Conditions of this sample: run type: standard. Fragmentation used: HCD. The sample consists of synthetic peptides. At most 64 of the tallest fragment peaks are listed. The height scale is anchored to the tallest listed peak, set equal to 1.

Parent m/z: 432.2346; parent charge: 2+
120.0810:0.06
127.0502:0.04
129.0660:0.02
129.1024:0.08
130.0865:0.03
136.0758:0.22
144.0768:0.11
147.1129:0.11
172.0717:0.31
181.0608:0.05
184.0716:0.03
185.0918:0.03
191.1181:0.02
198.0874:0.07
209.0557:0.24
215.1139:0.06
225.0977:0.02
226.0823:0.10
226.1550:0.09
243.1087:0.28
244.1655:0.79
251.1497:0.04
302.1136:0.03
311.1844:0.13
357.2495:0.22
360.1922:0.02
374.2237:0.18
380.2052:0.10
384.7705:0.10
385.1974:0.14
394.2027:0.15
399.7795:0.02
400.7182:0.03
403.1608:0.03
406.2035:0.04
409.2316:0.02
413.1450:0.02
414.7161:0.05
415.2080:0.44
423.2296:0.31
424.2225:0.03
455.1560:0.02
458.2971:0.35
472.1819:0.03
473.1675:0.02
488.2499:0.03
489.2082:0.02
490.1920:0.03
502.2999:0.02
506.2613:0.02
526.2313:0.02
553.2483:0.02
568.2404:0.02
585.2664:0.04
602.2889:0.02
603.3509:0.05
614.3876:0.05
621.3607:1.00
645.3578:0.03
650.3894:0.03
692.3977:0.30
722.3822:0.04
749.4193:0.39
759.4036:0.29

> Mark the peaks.
ion	m/z
internal GA	129.0660
y1-H2O	129.1024
y1-NH3	130.0865
immonium Y	136.0758
a2	144.0768
y1	147.1129
b2	172.0717
a3	215.1139
b3-H2O	225.0977
b3-NH3	226.0823
y2-H2O	226.1550
b3	243.1087
y2	244.1655
y5++	311.1844
y3	357.2495
parent-H2O++	423.2296
y4	458.2971
b5-H2O	489.2082
b5-NH3	490.1920
b6-H2O	602.2889
y5-H2O	603.3509
y5	621.3607
y6	692.3977
y7	749.4193

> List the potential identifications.
NGAYTLPK (99%)